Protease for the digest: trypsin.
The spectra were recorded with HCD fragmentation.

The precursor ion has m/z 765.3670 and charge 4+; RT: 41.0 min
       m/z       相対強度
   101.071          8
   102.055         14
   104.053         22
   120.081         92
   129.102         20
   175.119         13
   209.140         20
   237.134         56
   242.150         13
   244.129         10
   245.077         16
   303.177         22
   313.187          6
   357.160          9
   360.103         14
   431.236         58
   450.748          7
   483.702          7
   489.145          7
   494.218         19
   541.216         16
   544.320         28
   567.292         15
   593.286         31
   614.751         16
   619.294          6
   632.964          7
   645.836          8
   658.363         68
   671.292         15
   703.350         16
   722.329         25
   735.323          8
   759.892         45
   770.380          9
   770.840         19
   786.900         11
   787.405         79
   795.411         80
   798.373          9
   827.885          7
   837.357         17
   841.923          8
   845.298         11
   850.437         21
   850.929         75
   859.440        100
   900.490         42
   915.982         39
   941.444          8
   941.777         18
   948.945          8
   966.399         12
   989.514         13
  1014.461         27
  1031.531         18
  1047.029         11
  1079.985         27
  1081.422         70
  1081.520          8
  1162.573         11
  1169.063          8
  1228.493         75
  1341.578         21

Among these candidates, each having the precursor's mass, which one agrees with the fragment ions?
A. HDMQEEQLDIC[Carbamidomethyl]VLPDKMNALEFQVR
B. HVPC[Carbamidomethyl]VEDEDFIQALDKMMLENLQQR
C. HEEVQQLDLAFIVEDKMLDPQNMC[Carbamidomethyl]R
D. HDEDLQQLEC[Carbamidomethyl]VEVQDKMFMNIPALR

Option B.

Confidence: firm
Fragment annotation:
y14^2	859.440
imm. F	120.081
y13^2	795.411
y6	787.405
b10	1228.493
y14-17^2	850.929
b9	1081.422
y5	658.363
y3	431.236
b2	237.134
y12^2	759.892
y7	900.490
y15^2	915.982
b5	593.286
y4	544.320
b18^2	1079.985
b17^2	1014.461
b6	722.329
y2	303.177
imm. M	104.053
y14-18^2	850.437
b11	1341.578
a2	209.140
b13^2	770.840
b4	494.218
y8	1031.531
y23^3 isotope	941.777
b7	837.357
y11^2	703.350
b10^2	614.751
b9^2	541.216
int(ED)	245.077
b11^2	671.292
int(DED)	360.103
imm. E	102.055
y1	175.119
y16^2	989.514
int(IQ)	242.150
b8	966.399
y13-17^2	786.900
y9	1162.573
y17^2	1047.029
int(DK)	244.129
y6-17	770.380
int(VPC[Carbamidomethyl])	357.160
y10^2	645.836
y23^3	941.444
imm. Q	101.071
b16^2	948.945
b12^2	735.323
y19^2	1169.063
b8^2	483.702
y7^2	450.748
b16^3	632.964
int(EDED)	489.145
int(IQA)	313.187